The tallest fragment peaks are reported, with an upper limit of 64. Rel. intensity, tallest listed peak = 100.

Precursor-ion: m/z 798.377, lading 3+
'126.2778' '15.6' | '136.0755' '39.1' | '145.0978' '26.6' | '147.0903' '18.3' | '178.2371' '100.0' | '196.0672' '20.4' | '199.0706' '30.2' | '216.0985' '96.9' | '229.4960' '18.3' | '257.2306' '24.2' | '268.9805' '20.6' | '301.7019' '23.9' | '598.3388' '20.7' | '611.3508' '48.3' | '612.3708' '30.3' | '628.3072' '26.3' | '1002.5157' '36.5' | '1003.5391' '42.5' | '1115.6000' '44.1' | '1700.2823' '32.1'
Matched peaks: 216.0985 b2, 611.3508 y5, 1115.6000 y9, 136.0755 immonium Y, 1002.5157 y8, 199.0706 b2-NH3
Possible identities:
1) SQTAETC(+57.02)EEELIDYLHVLDK [low, 60%]
2) anything else [low, 40%]

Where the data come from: Species in the dataset: Spodoptera frugiperda and Trichoplusia ni. Experimental condition: strain: High Five; material: cells; extract: tryptic peptides, high pH reversed-phase prefractionated; method: MaxQuant Andromeda peak list, HCD FTMS. The digesting enzyme was trypsin. Fragment m/z values are singly charged equivalents where a charge could be assigned, and as recorded otherwise.